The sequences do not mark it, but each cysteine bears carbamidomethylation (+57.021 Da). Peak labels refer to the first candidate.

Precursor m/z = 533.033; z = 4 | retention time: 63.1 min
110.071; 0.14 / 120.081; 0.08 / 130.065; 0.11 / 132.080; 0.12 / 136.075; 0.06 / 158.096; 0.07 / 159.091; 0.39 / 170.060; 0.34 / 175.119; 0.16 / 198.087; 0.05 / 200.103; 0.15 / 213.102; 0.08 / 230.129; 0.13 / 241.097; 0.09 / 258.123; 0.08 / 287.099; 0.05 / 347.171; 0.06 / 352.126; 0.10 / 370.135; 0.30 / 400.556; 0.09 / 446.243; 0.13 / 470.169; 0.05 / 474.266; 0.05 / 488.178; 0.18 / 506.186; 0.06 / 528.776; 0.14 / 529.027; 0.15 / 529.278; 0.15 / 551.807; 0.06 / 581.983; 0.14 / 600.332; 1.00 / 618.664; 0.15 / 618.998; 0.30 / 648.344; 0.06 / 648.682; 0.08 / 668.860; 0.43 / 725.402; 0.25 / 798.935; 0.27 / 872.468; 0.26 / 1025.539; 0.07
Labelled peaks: 175.12 = y1 +R, 474.27 = y4 +AID, 551.81 = y9^2, 600.33 = y10^2 +P, 400.56 = y10^3, 668.86 = y11^2 +H, 446.24 = y11^3, 725.40 = y12^2 +I, 798.94 = y13^2 +F, 872.47 = y14^2 +F, 581.98 = y14^3, 648.34 = y16^3 +AQ, 258.12 = b2 +WA, 230.13 = a2, 528.78 = p-NH3^4, 200.10 = int. AQ, 347.17 = int. AQF, 110.07 = imm(H), 120.08 = imm(F), 159.09 = imm(W), 529.03 = p-NH3^4 isotope, 529.28 = p-NH3^4 2nd isotope, 648.68 = y16^3 isotope
Possible sequences: {"WAQFFIHPLMIRDAIDR": "99%"}
Monoisotopic mass: 2128.1040 Da
Explained intensity: 67%
Bonds covered: 10 of 16
Protein match: Nardilysin (NRDC, O43847)
Residues: 290-306
Measured neutral mass: 2128.103 Da

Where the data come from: Taxon: Homo sapiens. Conditions of this sample: strain: HAP1; material: cells; genotype: ADO knockout, transfected with JUNB-FLAG plasmid; health: chronic myelogenous leukemia derived cell line; treatment: non-targeting control siRNA; dose: 25 nM siRNA; medium: IMDM; extract: JUNB-FLAG immunoprecipitation (Flag-Trap), Arg-C digest. Fragmentation was carried out by HCD, with Orbitrap Eclipse as the instrument.